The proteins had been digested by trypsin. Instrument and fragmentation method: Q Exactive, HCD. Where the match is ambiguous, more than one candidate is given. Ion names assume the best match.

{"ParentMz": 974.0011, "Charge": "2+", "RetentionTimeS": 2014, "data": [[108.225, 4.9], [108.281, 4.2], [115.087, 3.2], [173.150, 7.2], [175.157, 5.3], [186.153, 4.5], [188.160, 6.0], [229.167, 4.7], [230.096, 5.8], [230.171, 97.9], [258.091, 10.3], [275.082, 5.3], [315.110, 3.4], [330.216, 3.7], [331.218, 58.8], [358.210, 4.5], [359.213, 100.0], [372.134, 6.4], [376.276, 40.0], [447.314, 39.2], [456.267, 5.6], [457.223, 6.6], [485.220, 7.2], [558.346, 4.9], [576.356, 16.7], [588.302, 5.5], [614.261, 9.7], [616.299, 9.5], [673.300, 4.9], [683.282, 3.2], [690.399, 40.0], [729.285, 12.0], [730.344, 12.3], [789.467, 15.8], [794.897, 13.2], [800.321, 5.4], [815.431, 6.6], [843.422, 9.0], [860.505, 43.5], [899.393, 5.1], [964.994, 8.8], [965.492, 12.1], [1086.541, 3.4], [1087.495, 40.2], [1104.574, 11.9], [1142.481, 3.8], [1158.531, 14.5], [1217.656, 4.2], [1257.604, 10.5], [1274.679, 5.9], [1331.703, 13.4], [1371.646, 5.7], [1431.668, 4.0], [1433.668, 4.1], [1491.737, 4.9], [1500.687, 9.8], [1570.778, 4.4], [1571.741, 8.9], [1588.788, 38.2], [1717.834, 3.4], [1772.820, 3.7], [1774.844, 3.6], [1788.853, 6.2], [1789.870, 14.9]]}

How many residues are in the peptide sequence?
Number of residues: 14.

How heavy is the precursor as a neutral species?
Computed: 1945.988 Da. Method: (m/z − 1.00728) × 2.

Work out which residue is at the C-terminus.
That is lysine (K).

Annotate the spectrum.
230.096 is internal PC[Carbamidomethyl]-28, 230.171 is tag ion, 258.091 is internal PC[Carbamidomethyl], 275.082 is internal C[Carbamidomethyl]GG, 315.110 is internal PC[Carbamidomethyl]G, 331.218 is a1, 359.213 is b1, 372.134 is internal PC[Carbamidomethyl]GG, 376.276 is y1, 447.314 is y2, 456.267 is b2, 485.220 is internal PC[Carbamidomethyl]GGL, 558.346 is y3-18, 576.356 is y3, 588.302 is a3, 614.261 is internal PC[Carbamidomethyl]GGLE, 616.299 is b3, 690.399 is y4, 730.344 is b5, 789.467 is y5, 794.897 is y13^2+, 815.431 is a6, 843.422 is b6, 860.505 is y6, 964.994 is parent-18^2+, 965.492 is parent-17^2+, 1087.495 is b8, 1104.574 is y8, 1158.531 is b9, 1217.656 is y9, 1257.604 is b10, 1274.679 is y10, 1331.703 is y11, 1371.646 is b11, 1491.737 is y12, 1500.687 is b12, 1570.778 is y13-18, 1588.788 is y13

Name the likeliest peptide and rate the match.
[TMT6plex]-EPC[Carbamidomethyl]GGLEDAVNEAK[TMT6plex]
Assignment confidence: confident, 99%
Also possible: n/a

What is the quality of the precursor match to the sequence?
The theoretical value, m/z 973.9983, yields a relative error of +2.9 ppm.

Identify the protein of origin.
Collagen alpha-1(VI) chain (COL6A1, P12109), residues 167 to 180.